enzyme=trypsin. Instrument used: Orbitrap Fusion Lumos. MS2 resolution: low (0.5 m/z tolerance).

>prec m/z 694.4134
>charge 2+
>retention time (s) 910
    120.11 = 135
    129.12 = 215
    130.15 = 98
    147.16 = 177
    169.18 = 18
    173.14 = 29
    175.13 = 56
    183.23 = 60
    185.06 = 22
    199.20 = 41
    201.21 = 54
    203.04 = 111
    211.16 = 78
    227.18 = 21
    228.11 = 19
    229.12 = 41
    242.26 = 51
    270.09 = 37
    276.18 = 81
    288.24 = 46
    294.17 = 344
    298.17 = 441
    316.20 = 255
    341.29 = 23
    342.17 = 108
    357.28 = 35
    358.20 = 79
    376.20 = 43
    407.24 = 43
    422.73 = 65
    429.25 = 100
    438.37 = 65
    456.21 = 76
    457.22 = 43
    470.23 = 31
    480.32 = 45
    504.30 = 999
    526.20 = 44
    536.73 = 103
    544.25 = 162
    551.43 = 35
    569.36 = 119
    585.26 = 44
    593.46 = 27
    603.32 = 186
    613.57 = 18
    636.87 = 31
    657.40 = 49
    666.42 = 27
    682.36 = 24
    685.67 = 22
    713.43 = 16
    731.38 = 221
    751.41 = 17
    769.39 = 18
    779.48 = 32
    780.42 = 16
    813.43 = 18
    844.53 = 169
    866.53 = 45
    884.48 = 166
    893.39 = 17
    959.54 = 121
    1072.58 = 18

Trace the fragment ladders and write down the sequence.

Precursor m/z 694.4134 at 2+ works out to 1386.812 Da neutral mass.

y series, C-terminal end first, starting from the mass of water plus a proton (19.018):
y1 147.16: +128.14 = K/Q
y2 294.17: +147.01 = F
y3 407.24: +113.07 = L/I
y4 504.30: +97.06 = P
y5 603.32: +99.02 = V
y6 731.38: +128.06 = K/Q
y7 844.53: +113.15 = L/I
y8 959.54: +115.01 = D
Taking the last y ion from MH+ leaves 428.28 = a gap, not read here

Reading from the N-terminal end, the b series starts at a proton (1.007):
b2 203.04: +202.03 = perhaps A + M, or D + S, or T + T (order unknown)
b3 316.20: +113.16 = L/I
b4 429.25: +113.05 = L/I
b5 544.25: +115.00 = D
b6 657.40: +113.15 = L/I
b8 884.48: +227.08 = perhaps A + R, or K/Q + V, or L/I + N (order unknown)

Sequence with mass gaps: <202.03>LLDL(K/Q)VPLF(K/Q). Any L could be I.

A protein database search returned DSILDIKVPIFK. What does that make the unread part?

Gap 202.03 -> DS (202.059)
Its calculated mass is 1386.812 Da, and the precursor gives 1386.812.

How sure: 99%
Peak labels: 147.16 y1, 294.17 y2, 407.24 y3, 504.30 y4, 603.32 y5, 731.38 y6, 844.53 y7, 422.73 y7^2+, 959.54 y8, 480.32 y8^2+, 536.73 y9^2+, 593.46 y10^2+, 636.87 y11^2+, 203.04 b2, 316.20 b3, 429.25 b4, 544.25 b5, 657.40 b6, 884.48 b8, 129.12 y1-H2O, 276.18 y2-H2O, 585.26 y5-H2O, 185.06 b2-H2O, 298.17 b3-H2O, 526.20 b5-H2O, 866.53 b8-H2O, 175.13 a2, 288.24 a3, 120.11 immonium F